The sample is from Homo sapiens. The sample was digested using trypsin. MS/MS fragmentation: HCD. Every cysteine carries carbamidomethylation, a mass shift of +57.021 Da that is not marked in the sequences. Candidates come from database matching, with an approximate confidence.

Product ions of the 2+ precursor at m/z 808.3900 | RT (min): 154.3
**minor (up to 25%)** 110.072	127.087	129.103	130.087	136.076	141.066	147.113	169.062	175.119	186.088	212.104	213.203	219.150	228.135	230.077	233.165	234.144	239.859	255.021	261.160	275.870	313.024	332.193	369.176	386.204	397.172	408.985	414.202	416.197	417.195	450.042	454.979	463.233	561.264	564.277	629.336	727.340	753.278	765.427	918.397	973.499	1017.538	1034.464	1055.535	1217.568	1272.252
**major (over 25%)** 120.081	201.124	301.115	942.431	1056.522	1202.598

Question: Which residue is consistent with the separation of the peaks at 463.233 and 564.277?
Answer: The residue matching the gap of 101.044 is threonine (T), residue mass 101.048.

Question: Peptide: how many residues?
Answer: Residue count: 14.

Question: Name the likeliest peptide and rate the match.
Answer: ANDIFISQYTMGQK [very likely]

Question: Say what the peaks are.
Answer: 120.081 -> F immonium; 129.103 -> y1-H2O; 130.087 -> y1-NH3; 136.076 -> Y immonium; 147.113 -> y1; 169.062 -> b2-NH3; 186.088 -> b2; 201.124 -> int IS; 230.077 -> int ND; 233.165 -> int IF-CO; 261.160 -> int IF; 301.115 -> b3; 332.193 -> y3; 386.204 -> a4; 397.172 -> b4-NH3; 414.202 -> b4; 463.233 -> y4; 561.264 -> b5; 564.277 -> y5; 727.340 -> y6; 942.431 -> y8; 1055.535 -> y9; 1202.598 -> y10

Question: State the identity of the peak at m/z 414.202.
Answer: m/z: 414.202 | Ion: b4 | Description: the first 4 residues (ANDI), charge 1+

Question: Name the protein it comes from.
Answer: Protein TALPID3 (KIAA0586, Q9BVV6), residues 99 to 112.